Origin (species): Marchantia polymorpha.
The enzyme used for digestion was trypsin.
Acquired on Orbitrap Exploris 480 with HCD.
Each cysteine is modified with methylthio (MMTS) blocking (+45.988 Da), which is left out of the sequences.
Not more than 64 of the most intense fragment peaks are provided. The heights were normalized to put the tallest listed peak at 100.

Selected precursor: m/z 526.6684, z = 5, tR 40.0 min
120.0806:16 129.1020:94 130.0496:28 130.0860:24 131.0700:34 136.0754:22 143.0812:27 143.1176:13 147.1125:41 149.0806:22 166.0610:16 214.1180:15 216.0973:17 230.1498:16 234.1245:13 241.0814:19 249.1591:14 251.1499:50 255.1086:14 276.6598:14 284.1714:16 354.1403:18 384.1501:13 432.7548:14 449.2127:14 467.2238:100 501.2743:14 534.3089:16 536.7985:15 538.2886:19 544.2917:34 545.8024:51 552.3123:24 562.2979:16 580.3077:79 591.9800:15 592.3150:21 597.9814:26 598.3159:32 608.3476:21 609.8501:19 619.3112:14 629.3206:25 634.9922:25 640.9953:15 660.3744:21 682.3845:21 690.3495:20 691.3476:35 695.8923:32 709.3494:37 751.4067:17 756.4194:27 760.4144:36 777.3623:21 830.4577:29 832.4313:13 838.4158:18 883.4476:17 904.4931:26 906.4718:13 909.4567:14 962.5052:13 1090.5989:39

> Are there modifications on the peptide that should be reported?
Nope.

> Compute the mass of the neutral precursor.
Mass (neutral) 2628.306 Da, computed as (m/z − 1.00728) × 5.

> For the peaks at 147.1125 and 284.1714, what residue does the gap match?
The gap comes to 137.0589. The residue that fits is histidine (H), residue mass 137.0589.

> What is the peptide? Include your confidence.
IHTDLEEGSQEATKPEDRPLVHK
Assignment confidence: almost certain
Alternative assignments: none found

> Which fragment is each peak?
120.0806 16 none
129.1020 94 y1-18
130.0496 28 none
130.0860 24 y1-17
131.0700 34 none
136.0754 22 none
143.0812 27 none
143.1176 13 none
147.1125 41 y1
149.0806 22 none
166.0610 16 none
214.1180 15 none
216.0973 17 internal-SQ
230.1498 16 internal-TK
234.1245 13 none
241.0814 19 none
249.1591 14 none
251.1499 50 b2
255.1086 14 none
276.6598 14 none
284.1714 16 y2
354.1403 18 internal-HTD
384.1501 13 none
432.7548 14 y7^2+
449.2127 14 b4-18
467.2238 100 b4
501.2743 14 none
534.3089 16 none
536.7985 15 y9-18^2+
538.2886 19 none
544.2917 34 none
545.8024 51 y9^2+
552.3123 24 a5
562.2979 16 b5-18
580.3077 79 b5
591.9800 15 none
592.3150 21 none
597.9814 26 y16^3+
598.3159 32 y16^3+ iso1
608.3476 21 none
609.8501 19 y10^2+
619.3112 14 none
629.3206 25 none
634.9922 25 none
640.9953 15 y17^3+
660.3744 21 y11^2+
682.3845 21 none
690.3495 20 none
691.3476 35 none
695.8923 32 y12^2+
709.3494 37 b6
751.4067 17 y13-18^2+
756.4194 27 none
760.4144 36 y13^2+
777.3623 21 none
830.4577 29 none
832.4313 13 none
838.4158 18 none
883.4476 17 none
904.4931 26 none
906.4718 13 none
909.4567 14 none
962.5052 13 none
1090.5989 39 y9